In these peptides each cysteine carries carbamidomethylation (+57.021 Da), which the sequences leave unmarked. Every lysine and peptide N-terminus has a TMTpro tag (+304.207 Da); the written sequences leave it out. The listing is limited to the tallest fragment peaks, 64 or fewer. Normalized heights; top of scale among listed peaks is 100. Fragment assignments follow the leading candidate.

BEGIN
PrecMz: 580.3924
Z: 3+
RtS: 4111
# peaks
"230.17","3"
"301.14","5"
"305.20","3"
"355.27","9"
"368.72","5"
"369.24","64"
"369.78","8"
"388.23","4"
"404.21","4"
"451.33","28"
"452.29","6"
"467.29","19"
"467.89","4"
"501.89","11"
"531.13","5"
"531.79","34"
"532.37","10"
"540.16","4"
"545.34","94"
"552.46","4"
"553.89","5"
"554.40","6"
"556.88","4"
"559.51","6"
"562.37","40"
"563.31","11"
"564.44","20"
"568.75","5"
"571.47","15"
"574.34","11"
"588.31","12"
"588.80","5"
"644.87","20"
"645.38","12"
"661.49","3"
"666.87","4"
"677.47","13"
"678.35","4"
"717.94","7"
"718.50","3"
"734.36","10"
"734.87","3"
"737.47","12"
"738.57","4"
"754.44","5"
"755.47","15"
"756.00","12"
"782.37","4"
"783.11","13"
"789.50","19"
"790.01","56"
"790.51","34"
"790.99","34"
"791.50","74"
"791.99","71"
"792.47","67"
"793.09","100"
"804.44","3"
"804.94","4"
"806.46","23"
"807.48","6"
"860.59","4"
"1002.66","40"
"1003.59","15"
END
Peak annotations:
369.24 → b1 2+
1002.66 → y6
531.79 → b4 2+
451.33 → y1
806.46 → y4
564.44 → y2
644.87 → b6 2+
789.50 → y4-NH3
467.29 → b3 2+
1003.59 → y6 M+1
677.47 → y3
737.47 → b1
588.31 → b5 2+
574.34 → precursor-H2O 3+
501.89 → y6 2+
807.48 → y4 M+1
452.29 → y1 M+1
678.35 → y3 M+1
738.57 → b1 M+1
ID: KPVEILK
Confidence: uncertain
Could also be: KPVELLK [uncertain]
Mass alone cannot separate the I and L versions.

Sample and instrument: Sample source (organism): Streptomyces formicae. Sample details: material: whole-cell biomass; medium: SFM agar; time: 5 days growth. The peptides result from digestion with trypsin. How were the spectra acquired? On Orbitrap Eclipse, using CID. Fragment m/z values are accurate only to about 0.5.